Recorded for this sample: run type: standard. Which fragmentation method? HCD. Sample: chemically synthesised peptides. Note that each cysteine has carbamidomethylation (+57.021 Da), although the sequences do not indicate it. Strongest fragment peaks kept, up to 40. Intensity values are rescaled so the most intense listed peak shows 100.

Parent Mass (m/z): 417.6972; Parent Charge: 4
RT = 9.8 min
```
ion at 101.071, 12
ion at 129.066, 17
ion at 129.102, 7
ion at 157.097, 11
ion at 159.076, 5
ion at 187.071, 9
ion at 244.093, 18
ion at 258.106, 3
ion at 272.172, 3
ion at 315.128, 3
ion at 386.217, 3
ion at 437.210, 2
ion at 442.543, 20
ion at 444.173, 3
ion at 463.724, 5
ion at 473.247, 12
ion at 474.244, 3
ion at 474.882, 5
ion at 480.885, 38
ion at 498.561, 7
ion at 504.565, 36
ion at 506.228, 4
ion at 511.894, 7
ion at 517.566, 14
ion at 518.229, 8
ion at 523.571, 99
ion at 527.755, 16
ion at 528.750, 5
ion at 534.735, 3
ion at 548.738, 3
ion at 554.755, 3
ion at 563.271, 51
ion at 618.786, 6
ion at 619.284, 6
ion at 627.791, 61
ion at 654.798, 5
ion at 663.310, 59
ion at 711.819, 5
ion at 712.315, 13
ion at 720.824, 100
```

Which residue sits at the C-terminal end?
The residue is arginine (R).

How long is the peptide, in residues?
The peptide has 15 residues.

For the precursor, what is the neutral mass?
Neutral mass = 4 × (m/z − 1.00728) = 1666.760 Da.

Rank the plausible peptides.
1) VGADAEAQRCHSNPR, probability 99%

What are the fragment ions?
- y2, 272.172
- y3, 386.217
- y4, 473.247
- y7^2, 463.724
- y8^2, 527.755
- y9^2, 563.271
- y10^2, 627.791
- y11^2, 663.310
- y11^3, 442.543
- y12^2, 720.824
- y12^3, 480.885
- y13^3, 504.565
- y14^3, 523.571
- b2, 157.097
- b14^3, 498.561
- y9-NH3^2, 554.755
- y10-H2O^2, 618.786
- y10-NH3^2, 619.284
- y11-NH3^2, 654.798
- y12-H2O^2, 711.819
- y12-NH3^2, 712.315
- a2, 129.102
- internal GA, 129.066
- internal AD-CO, 159.076
- internal AD, 187.071
- internal GAD, 244.093
- internal GADA, 315.128
- Imm-Q, 101.071

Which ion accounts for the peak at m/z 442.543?
m/z: 442.543 | Ion: y11^3 | Description: the last 11 residues (AEAQRCHSNPR), charge 3+